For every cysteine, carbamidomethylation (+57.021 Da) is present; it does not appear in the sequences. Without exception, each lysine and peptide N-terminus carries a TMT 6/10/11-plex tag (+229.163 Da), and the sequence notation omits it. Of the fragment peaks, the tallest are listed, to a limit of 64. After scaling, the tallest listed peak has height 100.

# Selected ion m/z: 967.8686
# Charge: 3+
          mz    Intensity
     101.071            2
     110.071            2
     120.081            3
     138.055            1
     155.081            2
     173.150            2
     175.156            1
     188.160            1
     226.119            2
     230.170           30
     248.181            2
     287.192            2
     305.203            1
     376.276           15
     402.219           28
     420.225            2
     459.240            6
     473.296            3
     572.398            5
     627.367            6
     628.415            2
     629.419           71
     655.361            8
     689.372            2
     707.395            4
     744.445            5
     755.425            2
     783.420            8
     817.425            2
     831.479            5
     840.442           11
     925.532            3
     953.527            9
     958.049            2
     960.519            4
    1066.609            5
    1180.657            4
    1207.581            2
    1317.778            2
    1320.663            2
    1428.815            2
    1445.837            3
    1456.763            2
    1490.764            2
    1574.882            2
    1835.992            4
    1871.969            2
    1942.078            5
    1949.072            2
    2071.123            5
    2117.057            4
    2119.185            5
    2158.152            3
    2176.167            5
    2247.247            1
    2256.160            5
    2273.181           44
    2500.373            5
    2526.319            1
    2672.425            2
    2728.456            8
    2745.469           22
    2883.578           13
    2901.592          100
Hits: {"GDGPVQGIINFEQKESN[Deamidated]GPVK": 0.99}
PTMs: deamidation on N17; Chemical formula: C120[13C]12H212N29[15N]3O40; Precursor error: -0.4 ppm; Explained intensity: 82%; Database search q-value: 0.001; Taxon: Homo sapiens
Peak identities:
101.07: Imm-Q
120.08: Imm-F
155.08: int. GP
230.17: whole tag
287.19: b1
376.28: y1
402.22: b2
459.24: b3
572.40: y3
627.37: a5
629.42: y4
655.36: b5
744.45: y5
755.43: a6
783.42: b6
831.48: y6
840.44: b7
925.53: a8
953.53: b8
960.52: y7
1066.61: b9
1180.66: b10
1317.78: y8
1428.82: y9-17
1445.84: y9
1456.76: b12
1574.88: y10
1835.99: y12
1942.08: b14
1949.07: y13
2071.12: b15
2119.19: y15
2158.15: b16
2247.25: y16
2256.16: b17-17
2273.18: b17
2500.37: y19
2526.32: b20
2901.59: precursor

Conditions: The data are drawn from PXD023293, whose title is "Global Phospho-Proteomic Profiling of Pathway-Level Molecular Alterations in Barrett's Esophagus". This one is from Homo sapiens. Proteolysis: trypsin. Data were collected on Q Exactive HF-X. The peak lists were processed by MaxQuant, which moves fragments of known charge to their 1+ m/z.